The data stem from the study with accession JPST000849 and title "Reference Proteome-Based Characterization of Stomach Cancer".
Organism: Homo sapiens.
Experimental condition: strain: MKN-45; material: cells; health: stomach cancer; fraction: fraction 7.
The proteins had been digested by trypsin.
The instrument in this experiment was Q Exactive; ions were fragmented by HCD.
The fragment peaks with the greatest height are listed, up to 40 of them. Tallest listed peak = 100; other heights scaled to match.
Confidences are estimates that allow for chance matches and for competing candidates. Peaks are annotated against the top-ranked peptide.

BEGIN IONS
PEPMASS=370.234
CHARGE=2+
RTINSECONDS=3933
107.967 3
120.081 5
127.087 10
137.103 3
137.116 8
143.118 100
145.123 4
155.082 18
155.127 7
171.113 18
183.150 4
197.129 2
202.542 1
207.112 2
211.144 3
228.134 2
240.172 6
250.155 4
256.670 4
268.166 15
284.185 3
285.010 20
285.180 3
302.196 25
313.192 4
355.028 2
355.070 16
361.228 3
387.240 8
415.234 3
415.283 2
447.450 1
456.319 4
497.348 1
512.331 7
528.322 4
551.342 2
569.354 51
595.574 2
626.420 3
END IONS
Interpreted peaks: 155.127 [y1 +K(+8)]; 302.196 [y2 +F]; 415.283 [y3 +L]; 512.331 [y4 +P]; 256.670 [y4++]; 569.354 [y5 +G]; 285.180 [y5++]; 171.113 [b2 +GL]; 228.134 [b3 +G]; 137.116 [y1-H2O]; 284.185 [y2-H2O]; 143.118 [a2]; 361.228 [prec-H2O++]; 127.087 [int(GP-CO)]; 155.082 [int(GP)]; 183.150 [int(PL-CO)]; 211.144 [int(PL)]; 268.166 [int(LGP)]; 415.234 [int(GPLF)]; 120.081 [imm(F)]
Proposed peptide: GLGPLFK(+8)
Confidence: confident, 99%
Theoretical neutral mass: 738.4520 Da | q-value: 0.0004 | Protein: Coatomer subunit gamma-1 (COPG1, Q9Y678) | Stretches of unproven order: G1-L2